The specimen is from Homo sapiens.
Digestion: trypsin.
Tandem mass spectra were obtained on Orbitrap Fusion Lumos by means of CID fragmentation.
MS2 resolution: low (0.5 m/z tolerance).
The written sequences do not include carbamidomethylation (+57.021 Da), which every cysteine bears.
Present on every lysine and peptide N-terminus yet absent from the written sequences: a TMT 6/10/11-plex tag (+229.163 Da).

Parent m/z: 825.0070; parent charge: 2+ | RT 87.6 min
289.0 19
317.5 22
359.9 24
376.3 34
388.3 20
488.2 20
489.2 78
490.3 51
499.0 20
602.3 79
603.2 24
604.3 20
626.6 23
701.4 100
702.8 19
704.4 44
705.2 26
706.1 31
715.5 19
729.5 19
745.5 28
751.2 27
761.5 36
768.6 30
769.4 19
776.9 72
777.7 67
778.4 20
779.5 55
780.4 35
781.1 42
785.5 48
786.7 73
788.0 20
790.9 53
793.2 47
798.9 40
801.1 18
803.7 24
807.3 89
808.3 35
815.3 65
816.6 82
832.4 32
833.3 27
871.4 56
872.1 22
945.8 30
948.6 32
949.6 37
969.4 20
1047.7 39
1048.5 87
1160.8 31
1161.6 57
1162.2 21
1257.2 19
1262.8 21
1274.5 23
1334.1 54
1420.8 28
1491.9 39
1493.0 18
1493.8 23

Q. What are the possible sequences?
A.
1) SATIVMLTNLK | 0.99

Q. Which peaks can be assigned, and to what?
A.
mz,ion
289.0,a1
376.3,y1
388.3,b2
489.2,b3 or y2
602.3,b4
701.4,b5
704.4,y4
705.2,y4 13C
832.4,b6
948.6,y6
1047.7,y7
1160.8,y8

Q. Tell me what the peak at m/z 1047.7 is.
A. The ion y7 accounts for m/z 1047.7: the last 7 residues (VMLTNLK), charge 1+.